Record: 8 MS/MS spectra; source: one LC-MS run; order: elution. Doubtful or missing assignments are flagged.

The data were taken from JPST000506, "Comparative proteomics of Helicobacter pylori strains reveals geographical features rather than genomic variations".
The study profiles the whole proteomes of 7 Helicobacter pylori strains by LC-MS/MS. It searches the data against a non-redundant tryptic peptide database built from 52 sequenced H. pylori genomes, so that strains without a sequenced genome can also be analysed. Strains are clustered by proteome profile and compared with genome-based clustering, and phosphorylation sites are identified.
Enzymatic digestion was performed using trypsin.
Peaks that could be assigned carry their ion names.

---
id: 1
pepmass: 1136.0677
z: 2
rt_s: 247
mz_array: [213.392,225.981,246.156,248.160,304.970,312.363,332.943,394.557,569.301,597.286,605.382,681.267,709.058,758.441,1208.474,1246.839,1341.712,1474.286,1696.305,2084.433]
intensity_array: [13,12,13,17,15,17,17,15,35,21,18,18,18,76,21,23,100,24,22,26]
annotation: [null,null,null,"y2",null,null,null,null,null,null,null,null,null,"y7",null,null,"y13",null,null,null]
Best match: SANSNLDLDPIGNAMPQTLATK, toss-up
Neutral mass: 2270.121 Da

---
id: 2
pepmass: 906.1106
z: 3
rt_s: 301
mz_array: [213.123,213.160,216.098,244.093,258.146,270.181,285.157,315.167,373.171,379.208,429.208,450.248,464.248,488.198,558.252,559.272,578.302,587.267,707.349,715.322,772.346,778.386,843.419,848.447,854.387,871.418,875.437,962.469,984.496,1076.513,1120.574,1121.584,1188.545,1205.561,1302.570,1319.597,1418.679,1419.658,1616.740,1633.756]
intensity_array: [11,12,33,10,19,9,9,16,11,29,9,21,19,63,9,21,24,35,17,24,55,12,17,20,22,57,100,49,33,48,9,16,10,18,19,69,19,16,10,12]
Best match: no reliable match
Neutral mass: 2715.310 Da

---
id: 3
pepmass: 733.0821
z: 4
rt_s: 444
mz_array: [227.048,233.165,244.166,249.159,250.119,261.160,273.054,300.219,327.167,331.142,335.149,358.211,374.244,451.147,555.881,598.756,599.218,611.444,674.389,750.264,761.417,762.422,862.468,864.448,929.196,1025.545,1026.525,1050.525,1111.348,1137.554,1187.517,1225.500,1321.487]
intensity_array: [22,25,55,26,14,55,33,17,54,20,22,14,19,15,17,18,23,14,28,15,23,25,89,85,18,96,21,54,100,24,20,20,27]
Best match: none found
Neutral mass: 2928.299 Da

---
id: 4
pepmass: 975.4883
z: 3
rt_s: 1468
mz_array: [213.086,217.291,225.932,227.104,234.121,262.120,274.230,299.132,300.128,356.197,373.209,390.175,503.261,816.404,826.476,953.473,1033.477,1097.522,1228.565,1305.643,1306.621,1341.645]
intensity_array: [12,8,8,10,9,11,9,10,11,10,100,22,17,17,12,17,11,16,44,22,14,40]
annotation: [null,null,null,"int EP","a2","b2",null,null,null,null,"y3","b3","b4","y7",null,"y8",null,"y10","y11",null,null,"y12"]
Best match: FNQLLIHNNALSSMLMGSHSNIEPEK, very likely
Neutral mass: 2923.443 Da

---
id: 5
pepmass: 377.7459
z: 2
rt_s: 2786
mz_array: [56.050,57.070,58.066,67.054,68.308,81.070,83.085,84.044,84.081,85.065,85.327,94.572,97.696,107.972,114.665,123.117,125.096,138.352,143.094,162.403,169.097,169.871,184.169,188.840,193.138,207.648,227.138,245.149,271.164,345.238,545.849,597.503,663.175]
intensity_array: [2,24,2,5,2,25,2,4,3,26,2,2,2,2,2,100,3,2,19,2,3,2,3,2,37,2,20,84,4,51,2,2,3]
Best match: unknown
Neutral mass: 753.477 Da

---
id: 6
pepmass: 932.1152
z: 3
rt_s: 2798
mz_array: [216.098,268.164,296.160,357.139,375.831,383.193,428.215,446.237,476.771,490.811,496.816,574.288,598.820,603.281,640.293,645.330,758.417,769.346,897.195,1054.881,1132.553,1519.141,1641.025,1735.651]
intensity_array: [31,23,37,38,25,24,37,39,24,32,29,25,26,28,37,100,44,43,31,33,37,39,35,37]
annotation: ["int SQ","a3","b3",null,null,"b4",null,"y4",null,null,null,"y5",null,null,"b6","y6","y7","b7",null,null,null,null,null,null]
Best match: [-17.0265]-QALSQEEIQNKVDFM[+15.9949]EFLAQNNAK, very likely
Neutral mass: 2793.324 Da

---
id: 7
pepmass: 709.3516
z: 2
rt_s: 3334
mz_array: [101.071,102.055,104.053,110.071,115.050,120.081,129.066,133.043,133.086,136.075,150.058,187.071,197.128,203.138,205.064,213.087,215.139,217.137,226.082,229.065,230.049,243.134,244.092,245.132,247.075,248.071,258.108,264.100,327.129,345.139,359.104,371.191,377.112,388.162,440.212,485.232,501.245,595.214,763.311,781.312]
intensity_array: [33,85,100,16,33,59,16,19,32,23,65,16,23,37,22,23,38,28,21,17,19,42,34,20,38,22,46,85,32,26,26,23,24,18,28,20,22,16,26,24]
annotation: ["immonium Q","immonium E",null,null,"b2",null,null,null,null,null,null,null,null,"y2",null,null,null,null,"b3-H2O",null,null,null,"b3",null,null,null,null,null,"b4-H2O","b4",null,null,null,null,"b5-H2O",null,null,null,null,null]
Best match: GGETLSWNLQEIA, long shot; alternatively GGETLSWNIQEIA, long shot
Mass alone cannot separate the I and L versions.
Neutral mass: 1416.689 Da

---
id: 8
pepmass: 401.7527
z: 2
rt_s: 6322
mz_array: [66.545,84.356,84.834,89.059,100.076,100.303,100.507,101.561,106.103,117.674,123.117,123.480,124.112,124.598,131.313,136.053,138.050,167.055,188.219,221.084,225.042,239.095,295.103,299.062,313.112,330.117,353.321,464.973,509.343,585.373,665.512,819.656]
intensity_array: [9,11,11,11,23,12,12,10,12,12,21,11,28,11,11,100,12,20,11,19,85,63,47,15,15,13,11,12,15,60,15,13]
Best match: no reliable match
Neutral mass: 801.491 Da